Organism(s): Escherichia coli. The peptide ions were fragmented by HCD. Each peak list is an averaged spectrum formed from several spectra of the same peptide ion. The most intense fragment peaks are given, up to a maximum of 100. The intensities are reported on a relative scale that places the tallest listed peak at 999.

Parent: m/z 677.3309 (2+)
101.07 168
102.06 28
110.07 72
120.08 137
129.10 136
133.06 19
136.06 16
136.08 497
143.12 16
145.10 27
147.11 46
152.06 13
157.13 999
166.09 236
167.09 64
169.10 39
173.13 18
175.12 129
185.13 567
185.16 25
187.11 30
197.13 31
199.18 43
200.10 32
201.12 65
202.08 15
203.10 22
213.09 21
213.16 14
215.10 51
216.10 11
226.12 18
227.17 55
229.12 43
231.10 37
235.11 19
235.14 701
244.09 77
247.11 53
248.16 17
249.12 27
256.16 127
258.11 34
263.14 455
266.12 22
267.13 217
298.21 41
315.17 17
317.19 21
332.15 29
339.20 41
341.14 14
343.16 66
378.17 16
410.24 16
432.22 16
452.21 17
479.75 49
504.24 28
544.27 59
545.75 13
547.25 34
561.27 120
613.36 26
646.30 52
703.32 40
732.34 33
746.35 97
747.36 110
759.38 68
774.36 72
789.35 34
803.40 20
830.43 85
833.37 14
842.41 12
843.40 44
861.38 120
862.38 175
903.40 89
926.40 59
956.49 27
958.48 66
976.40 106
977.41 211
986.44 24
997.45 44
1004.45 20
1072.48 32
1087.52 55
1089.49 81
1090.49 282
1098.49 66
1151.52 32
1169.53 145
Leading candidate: AIATAHH(cam)AQETF
ID confidence: moderate, 65%
Lower-ranked matches: AIATAH(cam)HAQETF, very weak, 35%
The site of the modification is ambiguous.
Organism: Escherichia coli
Explained peaks (best match): 101.07 -> Q immonium, 102.06 -> E immonium, 110.07 -> H immonium, 120.08 -> F immonium, 157.13 -> a_2, 166.09 -> y_1, 167.09 -> y_1 isotope, 185.13 -> b_2, 249.12 -> y_2-H2O, 256.16 -> b_3, 267.13 -> y_2, 339.20 -> b_4-H2O, 378.17 -> y_3-H2O, 410.24 -> b_5-H2O, 479.75 -> b_9 2+, 544.27 -> b_10 2+, 759.38 -> b_7, 789.35 -> y_6, 830.43 -> b_8, 926.40 -> y_7, 958.48 -> b_9, 997.45 -> y_8, 1087.52 -> b_10, 1098.49 -> y_9, 1151.52 -> y_10-H2O, 1169.53 -> y_10